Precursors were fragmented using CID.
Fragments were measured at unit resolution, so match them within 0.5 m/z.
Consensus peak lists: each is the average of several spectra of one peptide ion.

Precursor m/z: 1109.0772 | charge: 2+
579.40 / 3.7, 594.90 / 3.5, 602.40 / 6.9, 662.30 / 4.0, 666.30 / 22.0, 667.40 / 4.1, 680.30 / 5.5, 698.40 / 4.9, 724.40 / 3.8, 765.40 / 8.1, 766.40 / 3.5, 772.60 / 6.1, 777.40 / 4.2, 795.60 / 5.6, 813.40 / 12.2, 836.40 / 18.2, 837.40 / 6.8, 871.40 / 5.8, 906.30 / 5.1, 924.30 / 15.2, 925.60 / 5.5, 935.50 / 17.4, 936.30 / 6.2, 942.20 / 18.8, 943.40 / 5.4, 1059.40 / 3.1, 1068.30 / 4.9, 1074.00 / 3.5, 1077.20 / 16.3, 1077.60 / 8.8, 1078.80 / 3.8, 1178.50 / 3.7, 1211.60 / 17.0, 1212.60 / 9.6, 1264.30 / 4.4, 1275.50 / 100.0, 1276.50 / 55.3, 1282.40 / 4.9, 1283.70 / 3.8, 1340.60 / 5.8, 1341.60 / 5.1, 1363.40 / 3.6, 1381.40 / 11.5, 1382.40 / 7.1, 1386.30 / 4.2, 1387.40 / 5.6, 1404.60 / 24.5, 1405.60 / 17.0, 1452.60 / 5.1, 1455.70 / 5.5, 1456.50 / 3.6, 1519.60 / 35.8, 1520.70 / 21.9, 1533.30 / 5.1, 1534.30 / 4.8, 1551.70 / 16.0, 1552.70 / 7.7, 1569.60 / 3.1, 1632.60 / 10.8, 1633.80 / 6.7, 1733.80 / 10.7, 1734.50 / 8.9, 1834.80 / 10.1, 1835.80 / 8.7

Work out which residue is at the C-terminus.
Lysine (K).

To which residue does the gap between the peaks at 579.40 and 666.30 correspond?
The gap comes to 86.90. The residue that fits is serine (S), residue mass 87.03.

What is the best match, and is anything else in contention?
1. APTITTLDEPGWVAVSSM[+15.9949]VVK	99%

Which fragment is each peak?
y12 = 1275.50, y12 M+1 = 1276.50, y14 = 1519.60, y13 = 1404.60, y6 = 666.30, y14 M+1 = 1520.70, b9 = 942.20, y8 = 836.40, y9 = 935.50, y13 M+1 = 1405.60, b15 = 1551.70, b9-H2O = 924.30, b8 = 813.40, b13 = 1381.40, y15 = 1632.60, y16 = 1733.80, y17 = 1834.80, y17 M+1 = 1835.80, y7 = 765.40, b15 M+1 = 1552.70, b13 M+1 = 1382.40, y8 M+1 = 837.40, b7-H2O = 680.30, b14 = 1452.60, b7 = 698.40, b12 = 1282.40, y6 M+1 = 667.40, y5 = 579.40, y11 = 1178.50, y7 M+1 = 766.40

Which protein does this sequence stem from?
ATP phosphoribosyltransferase (his1, P40373), residues 262 to 282.